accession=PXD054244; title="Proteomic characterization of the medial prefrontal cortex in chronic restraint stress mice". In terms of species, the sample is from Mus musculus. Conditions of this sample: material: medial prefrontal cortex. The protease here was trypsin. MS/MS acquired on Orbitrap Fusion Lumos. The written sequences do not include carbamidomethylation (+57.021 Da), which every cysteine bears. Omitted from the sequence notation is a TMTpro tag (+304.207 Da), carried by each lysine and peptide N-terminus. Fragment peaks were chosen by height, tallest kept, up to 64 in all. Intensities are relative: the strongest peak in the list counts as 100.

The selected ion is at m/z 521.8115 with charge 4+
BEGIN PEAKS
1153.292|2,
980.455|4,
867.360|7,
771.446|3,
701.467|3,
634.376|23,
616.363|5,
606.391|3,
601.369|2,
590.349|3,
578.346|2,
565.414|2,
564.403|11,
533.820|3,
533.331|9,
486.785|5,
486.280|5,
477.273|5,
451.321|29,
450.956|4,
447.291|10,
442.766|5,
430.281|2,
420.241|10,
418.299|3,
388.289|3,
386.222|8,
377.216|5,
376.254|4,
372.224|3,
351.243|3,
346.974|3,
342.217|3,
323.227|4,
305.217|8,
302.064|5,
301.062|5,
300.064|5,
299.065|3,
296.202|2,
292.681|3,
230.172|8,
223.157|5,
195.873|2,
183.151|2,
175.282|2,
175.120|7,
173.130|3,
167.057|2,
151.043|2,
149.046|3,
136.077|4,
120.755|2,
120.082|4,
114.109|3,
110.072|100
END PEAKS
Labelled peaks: y1 = 451.321 | y2 = 564.403 | y3 = 701.467 | y3^2+ = 351.243 | b1 = 420.241 | b2 = 533.331 | b3 = 634.376 | b4 = 771.446 | b4^2+ = 386.222 | b5^2+ = 442.766 | b6^2+ = 486.280 | b8^2+ = 578.346 | b3-H2O = 616.363 | b4-H2O^2+ = 377.216 | b6-H2O^2+ = 477.273 | b7-H2O^2+ = 533.820 | a3 = 606.391 | imm H = 110.072 | intact tag = 305.217 | b6^2+ M+1 = 486.785
Hits:
1. DLTHLSLANNHIK, 99%
Chemical formula: C80[13C]14H156N22[15N]4O26 | Error: +6.4 ppm | Matched intensity: 65% | Cleavages seen: 10 of 12 | Taxon: Mus musculus | Order not shown by the fragments: L7-A8